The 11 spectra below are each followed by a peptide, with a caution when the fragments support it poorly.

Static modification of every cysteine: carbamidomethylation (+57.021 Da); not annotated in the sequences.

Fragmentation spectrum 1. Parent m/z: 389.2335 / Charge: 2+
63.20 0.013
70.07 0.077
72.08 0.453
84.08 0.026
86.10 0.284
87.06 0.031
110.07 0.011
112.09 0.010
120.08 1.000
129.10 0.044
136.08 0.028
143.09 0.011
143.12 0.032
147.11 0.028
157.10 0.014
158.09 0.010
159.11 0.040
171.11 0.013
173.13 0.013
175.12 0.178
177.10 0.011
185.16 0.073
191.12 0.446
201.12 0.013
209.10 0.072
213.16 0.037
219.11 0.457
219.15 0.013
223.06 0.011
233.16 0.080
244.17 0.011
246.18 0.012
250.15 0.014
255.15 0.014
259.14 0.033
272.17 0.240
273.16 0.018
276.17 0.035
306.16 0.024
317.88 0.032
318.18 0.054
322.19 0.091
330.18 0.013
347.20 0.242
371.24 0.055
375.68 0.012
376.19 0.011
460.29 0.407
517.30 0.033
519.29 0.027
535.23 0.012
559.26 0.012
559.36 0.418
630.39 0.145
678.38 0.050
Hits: {"FAVLATR": "99%"}
Calculated monoisotopic mass: 776.4545 Da | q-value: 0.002 | Stretches of unproven order: none
Interpreted peaks: 72.08 (imm. V) | 86.10 (imm. L/I) | 112.09 (imm. R-NH3) | 120.08 (imm. F) | 143.12 (AV-CO internal) | 158.09 (y1-NH3+) | 171.11 (AV internal) | 175.12 (y1+) | 185.16 (VL-CO internal) | 191.12 (a2+) | 213.16 (VL internal) | 219.11 (b2+) | 259.14 (y2-NH3+) | 276.17 (y2+) | 318.18 (b3+) | 330.18 (y3-NH3+) | 347.20 (y3+) | 460.29 (y4+) | 559.36 (y5+) | 630.39 (y6+)

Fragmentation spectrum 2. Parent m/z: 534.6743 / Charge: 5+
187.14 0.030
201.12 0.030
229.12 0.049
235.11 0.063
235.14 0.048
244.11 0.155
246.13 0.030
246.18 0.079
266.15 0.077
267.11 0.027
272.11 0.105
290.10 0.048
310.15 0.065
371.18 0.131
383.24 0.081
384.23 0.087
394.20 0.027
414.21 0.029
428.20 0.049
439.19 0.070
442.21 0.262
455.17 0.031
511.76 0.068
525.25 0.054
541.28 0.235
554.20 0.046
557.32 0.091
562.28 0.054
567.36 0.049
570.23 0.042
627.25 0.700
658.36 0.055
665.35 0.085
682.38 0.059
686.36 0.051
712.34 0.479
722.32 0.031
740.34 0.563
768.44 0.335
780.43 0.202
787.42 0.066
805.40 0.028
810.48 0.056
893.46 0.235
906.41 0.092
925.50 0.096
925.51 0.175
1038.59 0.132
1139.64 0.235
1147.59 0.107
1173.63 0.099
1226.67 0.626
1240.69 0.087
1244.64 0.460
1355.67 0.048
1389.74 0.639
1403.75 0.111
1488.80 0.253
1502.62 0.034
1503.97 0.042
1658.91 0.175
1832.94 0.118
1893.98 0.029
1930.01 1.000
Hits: no reliable match

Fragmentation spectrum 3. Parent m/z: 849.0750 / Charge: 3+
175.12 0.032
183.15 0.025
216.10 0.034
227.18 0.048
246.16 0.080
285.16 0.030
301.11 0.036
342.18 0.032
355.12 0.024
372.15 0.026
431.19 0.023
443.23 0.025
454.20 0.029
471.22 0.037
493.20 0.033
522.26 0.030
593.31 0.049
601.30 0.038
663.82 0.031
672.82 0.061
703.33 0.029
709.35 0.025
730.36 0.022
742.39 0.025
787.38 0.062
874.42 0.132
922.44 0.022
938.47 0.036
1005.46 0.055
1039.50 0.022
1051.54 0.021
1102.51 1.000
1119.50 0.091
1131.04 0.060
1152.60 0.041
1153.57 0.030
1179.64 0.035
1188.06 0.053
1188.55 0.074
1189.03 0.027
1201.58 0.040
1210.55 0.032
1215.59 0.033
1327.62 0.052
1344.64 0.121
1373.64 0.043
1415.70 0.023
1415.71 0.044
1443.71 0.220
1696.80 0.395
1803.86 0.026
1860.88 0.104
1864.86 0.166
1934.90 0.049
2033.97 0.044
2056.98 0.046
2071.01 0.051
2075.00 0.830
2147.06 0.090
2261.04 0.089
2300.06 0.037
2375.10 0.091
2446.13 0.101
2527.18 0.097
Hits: {"VANGEPLPLSQSEVPMSGHAFEAR plus a sodium ion in place of a proton (+21.982 Da), site not determined": "90%"}
Interpreted peaks: 175.12 (y1+) | 216.10 (SQ internal) | 246.16 (y2+) | 285.16 (b3+) | 301.11 (NGE internal) | 342.18 (b4+) | 372.15 (ANGE internal) | 443.23 (a5+) | 454.20 (b5-NH3+) | 471.22 (b5+) | 522.26 (y4+) | 593.31 (y5+) | 601.30 (y11++) | 730.36 (y6+) | 787.38 (y7+) | 874.42 (y8+) | 1005.46 (y9+) | 1102.51 (y10+) | 1131.04 (y21++) | 1188.06 (y22++) | 1201.58 (y11+) | 1327.62 (b13-NH3+) | 1344.64 (b13+) | 1415.71 (a14+) | 1443.71 (b14+) | 1864.86 (y17+) | 1934.90 (b19-H2O+) | 2056.98 (y19-H2O+) | 2075.00 (y19+) | 2300.06 (b22+) | 2375.10 (y22+) | 2446.13 (y23+)

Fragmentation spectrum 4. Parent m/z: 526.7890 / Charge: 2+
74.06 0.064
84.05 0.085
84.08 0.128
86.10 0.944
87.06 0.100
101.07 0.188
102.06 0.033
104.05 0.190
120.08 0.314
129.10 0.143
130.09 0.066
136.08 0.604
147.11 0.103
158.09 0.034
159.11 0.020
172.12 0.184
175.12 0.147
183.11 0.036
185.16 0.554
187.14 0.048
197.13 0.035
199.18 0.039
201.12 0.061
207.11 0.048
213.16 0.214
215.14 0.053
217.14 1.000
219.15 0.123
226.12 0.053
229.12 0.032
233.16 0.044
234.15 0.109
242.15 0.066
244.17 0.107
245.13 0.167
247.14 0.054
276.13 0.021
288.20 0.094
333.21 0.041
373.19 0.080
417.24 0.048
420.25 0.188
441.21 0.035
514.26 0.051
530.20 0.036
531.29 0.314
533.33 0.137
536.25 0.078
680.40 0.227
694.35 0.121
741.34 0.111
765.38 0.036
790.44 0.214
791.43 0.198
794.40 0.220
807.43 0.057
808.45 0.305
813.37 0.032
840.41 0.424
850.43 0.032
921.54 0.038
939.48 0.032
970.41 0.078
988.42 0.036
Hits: {"MIQFLSVSK": "90%"}
Calculated monoisotopic mass: 1051.5736 Da | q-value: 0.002 | Stretches of unproven order: none
Interpreted peaks: 84.05 (imm. Q-NH3) | 84.08 (imm. K-NH3) | 86.10 (imm. L/I) | 101.07 (imm. Q) | 104.05 (imm. M) | 120.08 (imm. F) | 129.10 (y1-H2O+) | 130.09 (y1-NH3+) | 147.11 (y1+) | 183.11 (LS-H2O internal) | 201.12 (LS internal) | 217.14 (a2+) | 234.15 (y2+) | 242.15 (IQ internal) | 245.13 (b2+) | 276.13 (QF internal) | 333.21 (y3+) | 373.19 (b3+) | 420.25 (y4+) | 533.33 (y5+) | 680.40 (y6+) | 790.44 (y7-H2O+) | 791.43 (y7-NH3+) | 808.45 (y7+) | 921.54 (y8+)

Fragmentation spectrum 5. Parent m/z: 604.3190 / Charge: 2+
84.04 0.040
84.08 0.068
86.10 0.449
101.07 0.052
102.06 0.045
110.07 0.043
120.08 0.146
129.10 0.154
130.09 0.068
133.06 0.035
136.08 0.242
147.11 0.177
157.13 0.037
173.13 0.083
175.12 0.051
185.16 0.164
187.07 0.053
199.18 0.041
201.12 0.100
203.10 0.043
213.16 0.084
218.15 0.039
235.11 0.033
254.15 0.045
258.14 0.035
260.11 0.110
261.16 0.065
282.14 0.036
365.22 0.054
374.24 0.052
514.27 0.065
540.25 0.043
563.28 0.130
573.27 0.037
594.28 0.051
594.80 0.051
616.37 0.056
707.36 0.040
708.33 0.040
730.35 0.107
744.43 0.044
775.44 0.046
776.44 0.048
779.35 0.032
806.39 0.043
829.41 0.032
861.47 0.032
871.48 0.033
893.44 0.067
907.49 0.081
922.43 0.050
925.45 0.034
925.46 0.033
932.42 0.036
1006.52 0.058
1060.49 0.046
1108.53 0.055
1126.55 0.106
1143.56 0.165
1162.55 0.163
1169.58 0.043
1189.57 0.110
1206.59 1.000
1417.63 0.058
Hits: {"EGIYQEILNK at M+1": "95%"}
Calculated monoisotopic mass: 1205.6292 Da | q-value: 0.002 | Stretches of unproven order: E1-G2, E6-I7
Interpreted peaks: 84.04 (imm. E-H2O) | 84.08 (imm. K-NH3) | 86.10 (imm. L/I) | 101.07 (imm. Q) | 102.06 (a1+) | 129.10 (y1-H2O+) | 130.09 (y1-NH3+) | 136.08 (imm. Y) | 147.11 (y1+) | 187.07 (b2+) | 261.16 (y2+) | 282.14 (b3-H2O+) | 374.24 (y3+) | 616.37 (y5+) | 744.43 (y6+) | 907.49 (y7+)

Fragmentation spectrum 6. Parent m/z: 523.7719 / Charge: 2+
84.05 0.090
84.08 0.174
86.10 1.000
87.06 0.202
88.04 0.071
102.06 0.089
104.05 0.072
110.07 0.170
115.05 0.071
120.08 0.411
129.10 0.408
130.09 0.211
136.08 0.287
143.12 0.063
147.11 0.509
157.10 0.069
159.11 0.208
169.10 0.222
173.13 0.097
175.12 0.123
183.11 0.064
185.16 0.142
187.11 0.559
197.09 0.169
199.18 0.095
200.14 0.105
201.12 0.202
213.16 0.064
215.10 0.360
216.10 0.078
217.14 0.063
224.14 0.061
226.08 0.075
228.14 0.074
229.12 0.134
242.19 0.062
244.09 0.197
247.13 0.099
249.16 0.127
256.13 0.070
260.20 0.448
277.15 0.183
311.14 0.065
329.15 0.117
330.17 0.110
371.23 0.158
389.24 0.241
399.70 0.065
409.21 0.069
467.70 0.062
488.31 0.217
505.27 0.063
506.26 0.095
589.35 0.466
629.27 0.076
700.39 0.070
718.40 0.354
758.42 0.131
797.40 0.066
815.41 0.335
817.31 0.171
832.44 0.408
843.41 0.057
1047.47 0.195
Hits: {"[Formyl]-SVNETVELK": "65%", "S[Formyl]VNETVELK": "25%"}
The peaks do not settle the modification site.
Interpreted peaks, taking the likeliest candidate: 84.05 (imm. E-H2O) | 84.08 (imm. K-NH3) | 86.10 (imm. L/I) | 87.06 (imm. N) | 88.04 (a1+) | 102.06 (imm. E) | 129.10 (y1-H2O+) | 130.09 (y1-NH3+) | 147.11 (y1+) | 173.13 (TV-CO internal) | 183.11 (TV-H2O internal) | 187.11 (a2+) | 197.09 (b2-H2O+) | 201.12 (TV internal) | 215.10 (b2+) | 216.10 (NE-CO internal) | 226.08 (NE-H2O internal) | 229.12 (VE internal) | 242.19 (y2-H2O+) | 244.09 (NE internal) | 260.20 (y2+) | 311.14 (b3-H2O+) | 329.15 (b3+) | 330.17 (ETV internal) | 371.23 (y3-H2O+) | 389.24 (y3+) | 488.31 (y4+) | 589.35 (y5+) | 700.39 (y6-H2O+) | 718.40 (y6+) | 815.41 (y7-NH3+) | 832.44 (y7+)

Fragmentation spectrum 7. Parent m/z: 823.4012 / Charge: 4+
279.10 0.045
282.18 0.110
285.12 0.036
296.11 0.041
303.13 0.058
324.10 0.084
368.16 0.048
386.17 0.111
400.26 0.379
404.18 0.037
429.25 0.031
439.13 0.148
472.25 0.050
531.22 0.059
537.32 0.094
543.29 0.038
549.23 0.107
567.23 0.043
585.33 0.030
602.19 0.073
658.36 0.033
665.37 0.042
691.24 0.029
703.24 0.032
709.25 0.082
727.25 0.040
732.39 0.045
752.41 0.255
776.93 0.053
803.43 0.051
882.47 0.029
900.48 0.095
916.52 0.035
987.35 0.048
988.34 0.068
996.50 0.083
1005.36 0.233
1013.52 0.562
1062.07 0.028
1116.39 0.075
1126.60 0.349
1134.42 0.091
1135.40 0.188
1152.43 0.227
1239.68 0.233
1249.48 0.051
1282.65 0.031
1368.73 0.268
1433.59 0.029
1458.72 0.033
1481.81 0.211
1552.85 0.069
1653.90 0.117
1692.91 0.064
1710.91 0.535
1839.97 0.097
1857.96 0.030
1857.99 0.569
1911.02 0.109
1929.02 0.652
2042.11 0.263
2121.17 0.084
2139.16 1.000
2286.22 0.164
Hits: {"SNTTYCYDFPLAFGTALELLW[Trp->Kynurenin]ASQHPGVK": "90%"}
Calculated monoisotopic mass: 3289.5754 Da | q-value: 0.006 | Stretches of unproven order: S1-T3, Y5-D8, W21-A22, P26-K29
Interpreted peaks: 279.10 (YD internal) | 282.18 (PLA internal) | 285.12 (b3-H2O+) | 296.11 (YC-CO internal) | 303.13 (b3+) | 324.10 (YC internal) | 386.17 (b4-H2O+) | 400.26 (y4+) | 404.18 (b4+) | 429.25 (FPLA internal) | 439.13 (CYD internal) | 537.32 (y5+) | 549.23 (b5-H2O+) | 602.19 (YCYD internal) | 665.37 (y6+) | 709.25 (b6-H2O+) | 752.41 (y7+) | 776.93 (y14++) | 987.35 (b8-H2O+) | 988.34 (b8-NH3+) | 996.50 (y9-NH3+) | 1005.36 (b8+) | 1013.52 (y9+) | 1126.60 (y10+) | 1134.42 (b9-H2O+) | 1135.40 (b9-NH3+) | 1152.43 (b9+) | 1239.68 (y11+) | 1249.48 (b10+) | 1368.73 (y12+) | 1433.59 (b12+) | 1481.81 (y13+) | 1552.85 (y14+) | 1653.90 (y15+) | 1692.91 (y16-H2O+) | 1710.91 (y16+) | 1839.97 (y17-H2O+) | 1857.99 (y17+) | 1911.02 (y18-H2O+) | 1929.02 (y18+) | 2042.11 (y19+) | 2121.17 (y20-H2O+) | 2139.16 (y20+) | 2286.22 (y21+)

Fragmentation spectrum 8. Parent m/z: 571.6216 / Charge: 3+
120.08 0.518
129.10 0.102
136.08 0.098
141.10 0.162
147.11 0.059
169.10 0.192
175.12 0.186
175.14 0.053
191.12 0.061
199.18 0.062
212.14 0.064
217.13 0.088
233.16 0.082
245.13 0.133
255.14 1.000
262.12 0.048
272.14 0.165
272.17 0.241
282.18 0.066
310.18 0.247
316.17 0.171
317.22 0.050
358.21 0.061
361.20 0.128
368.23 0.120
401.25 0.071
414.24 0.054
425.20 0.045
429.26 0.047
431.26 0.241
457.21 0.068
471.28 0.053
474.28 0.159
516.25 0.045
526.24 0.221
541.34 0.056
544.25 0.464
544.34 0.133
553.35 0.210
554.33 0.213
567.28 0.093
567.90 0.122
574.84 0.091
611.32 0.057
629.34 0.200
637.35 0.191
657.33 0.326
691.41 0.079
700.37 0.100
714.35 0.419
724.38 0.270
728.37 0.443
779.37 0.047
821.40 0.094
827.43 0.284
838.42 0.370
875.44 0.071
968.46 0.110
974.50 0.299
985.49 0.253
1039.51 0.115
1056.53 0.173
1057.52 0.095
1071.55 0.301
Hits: {"RN[Deamidated]GQSIAFNSYIWR": "90%"}
Calculated monoisotopic mass: 1711.8431 Da | Stretches of unproven order: R1-N2, G3-Q4
Interpreted peaks: 120.08 (imm. F) | 136.08 (imm. Y) | 175.12 (y1+) | 262.12 (FN internal) | 272.14 (b2+) | 361.20 (y2+) | 457.21 (b4+) | 474.28 (y3+) | 516.25 (a5+) | 526.24 (b5-H2O+) | 544.25 (b5+) | 629.34 (a6+) | 637.35 (y4+) | 657.33 (b6+) | 700.37 (a7+) | 724.38 (y5+) | 728.37 (b7+) | 821.40 (y6-NH3+) | 838.42 (y6+) | 875.44 (b8+) | 968.46 (y7-NH3+) | 985.49 (y7+) | 1039.51 (y8-NH3+) | 1056.53 (y8+)

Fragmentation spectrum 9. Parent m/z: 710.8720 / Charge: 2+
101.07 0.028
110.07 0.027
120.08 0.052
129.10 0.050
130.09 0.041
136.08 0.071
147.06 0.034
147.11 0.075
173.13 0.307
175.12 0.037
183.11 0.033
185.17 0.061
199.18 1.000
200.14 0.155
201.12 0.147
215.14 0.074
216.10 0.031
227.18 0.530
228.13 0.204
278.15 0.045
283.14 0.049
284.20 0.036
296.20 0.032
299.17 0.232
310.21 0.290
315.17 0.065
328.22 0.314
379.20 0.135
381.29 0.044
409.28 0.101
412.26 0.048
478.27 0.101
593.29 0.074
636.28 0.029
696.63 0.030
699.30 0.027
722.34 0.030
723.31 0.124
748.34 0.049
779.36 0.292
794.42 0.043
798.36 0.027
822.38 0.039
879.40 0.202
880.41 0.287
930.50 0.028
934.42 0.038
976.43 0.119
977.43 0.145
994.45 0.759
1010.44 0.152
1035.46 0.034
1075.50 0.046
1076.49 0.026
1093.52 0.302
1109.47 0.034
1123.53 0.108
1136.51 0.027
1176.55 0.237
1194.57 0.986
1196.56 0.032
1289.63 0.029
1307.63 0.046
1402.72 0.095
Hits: {"IITVNTGEDVTMK": "99%"}
Calculated monoisotopic mass: 1419.7279 Da | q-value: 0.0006 | Stretches of unproven order: none
Interpreted peaks: 129.10 (y1-H2O+) | 130.09 (y1-NH3+) | 147.11 (y1+) | 173.13 (TV-CO internal) | 183.11 (TV-H2O internal) | 199.18 (a2+) | 201.12 (TV internal) | 215.14 (IT internal) | 216.10 (NT internal) | 227.18 (b2+) | 278.15 (y2+) | 310.21 (b3-H2O+) | 315.17 (TVN internal) | 328.22 (b3+) | 379.20 (y3+) | 409.28 (b4-H2O+) | 478.27 (y4+) | 593.29 (y5+) | 722.34 (y6+) | 779.36 (y7+) | 880.41 (y8+) | 976.43 (y9-H2O+) | 977.43 (y9-NH3+) | 994.45 (y9+) | 1075.50 (y10-H2O+) | 1076.49 (y10-NH3+) | 1093.52 (y10+) | 1176.55 (y11-H2O+) | 1194.57 (y11+) | 1289.63 (y12-H2O+)

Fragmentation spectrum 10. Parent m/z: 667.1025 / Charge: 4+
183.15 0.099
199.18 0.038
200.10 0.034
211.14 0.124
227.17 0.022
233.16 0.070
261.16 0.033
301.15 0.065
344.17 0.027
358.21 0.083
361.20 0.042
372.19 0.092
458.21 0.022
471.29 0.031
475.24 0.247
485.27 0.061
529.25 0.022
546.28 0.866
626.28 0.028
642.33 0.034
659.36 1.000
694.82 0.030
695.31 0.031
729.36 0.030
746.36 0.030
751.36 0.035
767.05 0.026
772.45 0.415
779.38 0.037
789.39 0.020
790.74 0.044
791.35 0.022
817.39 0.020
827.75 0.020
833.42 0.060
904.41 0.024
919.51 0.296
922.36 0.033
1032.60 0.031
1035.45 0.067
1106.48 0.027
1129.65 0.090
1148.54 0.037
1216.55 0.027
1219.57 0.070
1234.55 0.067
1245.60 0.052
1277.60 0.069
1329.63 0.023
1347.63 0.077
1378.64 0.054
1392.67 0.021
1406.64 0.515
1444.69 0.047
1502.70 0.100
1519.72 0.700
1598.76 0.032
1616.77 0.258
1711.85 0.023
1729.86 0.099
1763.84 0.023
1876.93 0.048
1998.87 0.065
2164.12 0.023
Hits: {"TAQALM[Oxidation]DFNREQLPLFIIANWR at M+2": "98%"}
Calculated monoisotopic mass: 2662.3690 Da | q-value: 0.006 | Stretches of unproven order: T1-Q3, M6-L13, W21-R22
Interpreted peaks: 183.15 (LP-CO internal) | 199.18 (II-CO internal) | 200.10 (AQ internal) | 211.14 (LP internal) | 227.17 (II internal) | 233.16 (LF-CO internal) | 261.16 (LF internal) | 301.15 (b3+) | 344.17 (y2-NH3+) | 358.21 (PLF internal) | 361.20 (y2+) | 372.19 (b4+) | 458.21 (y3-NH3+) | 475.24 (y3+) | 485.27 (b5+) | 529.25 (y4-NH3+) | 546.28 (y4+) | 642.33 (y5-NH3+) | 659.36 (y5+) | 772.45 (y6+) | 919.51 (y7+) | 1032.60 (y8+) | 1129.65 (y9+)

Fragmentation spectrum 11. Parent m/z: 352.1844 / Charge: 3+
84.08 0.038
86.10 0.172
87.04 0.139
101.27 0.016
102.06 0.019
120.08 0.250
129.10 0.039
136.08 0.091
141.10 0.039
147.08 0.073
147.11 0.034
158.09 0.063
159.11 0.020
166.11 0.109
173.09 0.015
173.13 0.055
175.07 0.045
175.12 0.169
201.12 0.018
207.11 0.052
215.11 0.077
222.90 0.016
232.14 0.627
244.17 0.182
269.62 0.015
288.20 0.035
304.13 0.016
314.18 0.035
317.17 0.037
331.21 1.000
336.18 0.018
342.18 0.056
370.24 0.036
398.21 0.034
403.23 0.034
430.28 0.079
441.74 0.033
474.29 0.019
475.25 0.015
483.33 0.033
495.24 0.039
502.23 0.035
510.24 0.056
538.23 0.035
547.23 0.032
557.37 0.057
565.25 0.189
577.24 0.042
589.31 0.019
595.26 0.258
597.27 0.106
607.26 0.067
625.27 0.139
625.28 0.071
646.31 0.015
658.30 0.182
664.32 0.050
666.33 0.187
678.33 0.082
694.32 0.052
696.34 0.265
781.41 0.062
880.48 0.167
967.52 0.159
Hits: {"SSVLESVVGR with a sodium ion in place of a proton (+21.982 Da); the site is not settled": "90%"}
Interpreted peaks: 86.10 (imm. L/I) | 147.08 (a2+) | 158.09 (y1-NH3+) | 166.11 (y3++) | 175.07 (b2+) | 175.12 (y1+) | 215.11 (y2-NH3+) | 232.14 (y2+) | 314.18 (y3-NH3+) | 331.21 (y3+) | 430.28 (y4+) | 625.28 (b6+) | 880.48 (y8+) | 967.52 (y9+)

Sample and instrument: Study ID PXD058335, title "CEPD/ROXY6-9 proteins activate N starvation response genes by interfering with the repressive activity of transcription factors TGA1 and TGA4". The material is from Arabidopsis thaliana. Proximity labeling (TurboID) was used to identify proteins near the glutaredoxin-like protein ROXY9/CEPD in Arabidopsis roots, to understand how CEPDs activate nitrogen starvation response genes through TGA1/TGA4 transcription factors. Roots from UBQ10:HA2-TurboID-ROXY9 lines (cepd quadruple mutant background) and a UBQ10:HA2-TurboID control line, grown under full-nutrition or full-to-low nitrogen transfer regimes, were biotin-labeled in 4 independent experiments. Proteolysis was carried out with trypsin. Acquisition was done on Q Exactive HF. Fragments with a clear isotope pattern were recalculated as singly charged ions.